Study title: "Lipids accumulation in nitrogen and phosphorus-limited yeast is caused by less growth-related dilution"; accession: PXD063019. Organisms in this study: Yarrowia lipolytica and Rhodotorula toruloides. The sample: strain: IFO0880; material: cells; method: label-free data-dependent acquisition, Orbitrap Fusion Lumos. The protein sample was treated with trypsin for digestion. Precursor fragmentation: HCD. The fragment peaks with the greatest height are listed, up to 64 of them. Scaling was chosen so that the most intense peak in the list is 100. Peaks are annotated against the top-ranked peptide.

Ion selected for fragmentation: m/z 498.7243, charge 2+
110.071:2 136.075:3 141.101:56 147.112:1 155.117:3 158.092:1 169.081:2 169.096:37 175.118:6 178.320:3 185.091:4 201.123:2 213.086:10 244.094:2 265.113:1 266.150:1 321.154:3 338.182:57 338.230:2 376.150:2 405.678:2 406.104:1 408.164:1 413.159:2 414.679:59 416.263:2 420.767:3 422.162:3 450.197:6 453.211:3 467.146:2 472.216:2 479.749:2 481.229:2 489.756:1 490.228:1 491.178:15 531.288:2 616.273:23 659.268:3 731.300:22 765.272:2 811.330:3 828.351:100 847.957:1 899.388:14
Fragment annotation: 175.118: y1 +R | 338.182: y2 +Y | 453.211: y3 +D | 616.273: y4 +Y | 731.300: y5 +D | 828.351: y6 +P | 414.679: y6++ | 899.388: y7 +A | 450.197: y7++ | 169.096: b2 +PA | 266.150: b3 +P | 659.268: b6 +DYD | 158.092: y1-NH3 | 321.154: y2-NH3 | 811.330: y6-NH3 | 405.678: y6-H2O++ | 141.101: a2 | 185.091: PD-CO internal | 213.086: PD internal | 376.150: PDY internal | 491.178: PDYD internal | 136.075: immonium Y
Candidate peptides:
- PAPDYDYR	0.99
Chemical formula: C45H61N11O15; Theoretical neutral mass: 995.4349 Da; Error: -0.8 ppm; Bonds covered: 7 of 7; Measured neutral mass: 995.434 Da